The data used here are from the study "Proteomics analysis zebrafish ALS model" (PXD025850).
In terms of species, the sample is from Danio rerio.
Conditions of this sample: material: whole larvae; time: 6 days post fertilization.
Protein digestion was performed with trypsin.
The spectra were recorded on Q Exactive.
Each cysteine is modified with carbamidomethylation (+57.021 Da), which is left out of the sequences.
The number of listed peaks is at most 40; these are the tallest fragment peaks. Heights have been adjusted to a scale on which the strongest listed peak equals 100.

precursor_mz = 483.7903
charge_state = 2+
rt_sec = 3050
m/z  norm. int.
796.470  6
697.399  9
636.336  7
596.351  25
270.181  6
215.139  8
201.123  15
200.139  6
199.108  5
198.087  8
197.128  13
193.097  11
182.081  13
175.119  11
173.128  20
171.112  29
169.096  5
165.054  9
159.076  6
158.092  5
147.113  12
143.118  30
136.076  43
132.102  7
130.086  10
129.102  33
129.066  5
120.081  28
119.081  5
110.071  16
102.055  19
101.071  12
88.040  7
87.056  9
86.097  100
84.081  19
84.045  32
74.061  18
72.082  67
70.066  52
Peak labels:
m/z 70.066: imm(P)
m/z 72.082: imm(V)
m/z 74.061: imm(T)
m/z 143.118: a2
m/z 158.092: y1-NH3
m/z 171.112: b2
m/z 175.119: y1
m/z 270.181: b3
m/z 697.399: y7
m/z 796.470: y8
Top candidate: AVVTPAGPVR, 90%
Monoisotopic mass: 965.5658 Da
Intensity explained: 31%
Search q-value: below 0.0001
Source protein: Basement membrane-specific heparan sulfate proteoglycan core protein isoform X1 (hspg2, A0A8M9PWV8)
Protein positions: 2426-2435
Taxon: Danio rerio
Measured neutral mass: 965.566 Da